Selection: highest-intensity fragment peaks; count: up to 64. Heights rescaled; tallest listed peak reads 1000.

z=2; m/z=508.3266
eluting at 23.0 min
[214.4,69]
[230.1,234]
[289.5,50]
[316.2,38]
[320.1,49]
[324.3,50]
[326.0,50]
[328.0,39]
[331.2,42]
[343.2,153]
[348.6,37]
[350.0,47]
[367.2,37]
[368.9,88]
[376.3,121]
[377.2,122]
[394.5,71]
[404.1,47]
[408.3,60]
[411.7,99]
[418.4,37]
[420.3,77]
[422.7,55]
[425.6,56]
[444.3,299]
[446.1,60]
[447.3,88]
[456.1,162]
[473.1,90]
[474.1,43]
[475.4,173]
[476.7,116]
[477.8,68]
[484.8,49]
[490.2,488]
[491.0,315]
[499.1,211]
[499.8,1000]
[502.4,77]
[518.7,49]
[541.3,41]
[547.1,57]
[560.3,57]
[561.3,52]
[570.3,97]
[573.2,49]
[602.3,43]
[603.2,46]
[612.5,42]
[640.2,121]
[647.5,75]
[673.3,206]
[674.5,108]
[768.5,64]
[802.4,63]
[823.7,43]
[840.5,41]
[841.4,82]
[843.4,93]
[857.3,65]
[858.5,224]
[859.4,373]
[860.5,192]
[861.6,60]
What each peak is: 376.3 -> y1 +K(tmt), 447.3 -> y2 +A, 560.3 -> y3 +I, 673.3 -> y4 +I, 802.4 -> y5 +E, 859.4 -> y6 +G, 343.2 -> b3 +RGE, 456.1 -> b4 +I, 640.2 -> b6 +IA, 841.4 -> y6-H2O, 326.0 -> b3-NH3, 499.1 -> prec-H2O^2, 674.5 -> y4 iso1, 860.5 -> y6 iso1
Sequence: RGEIIAK(tmt)
P(correct): 98%
PTMs: a TMT 6/10/11-plex tag on K7
Precursor error: -0.2 ppm
Backbone bonds with an ion: 6 of 6
From protein: Heterogeneous nuclear ribonucleoprotein M (HNRNPM, P52272)
Organism: Homo sapiens
Measured neutral mass: 1014.639 Da

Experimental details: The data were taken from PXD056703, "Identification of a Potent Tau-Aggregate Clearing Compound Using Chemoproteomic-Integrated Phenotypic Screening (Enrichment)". The sample is from Homo sapiens. Sample details: strain: SH-SY5Y; material: cell lysate; extract: streptavidin enrichment of probe-labelled proteins. Digest: trypsin. Fragmentation was carried out by CID, with Orbitrap Fusion Lumos as the instrument. Fragment tolerance: 0.5 m/z.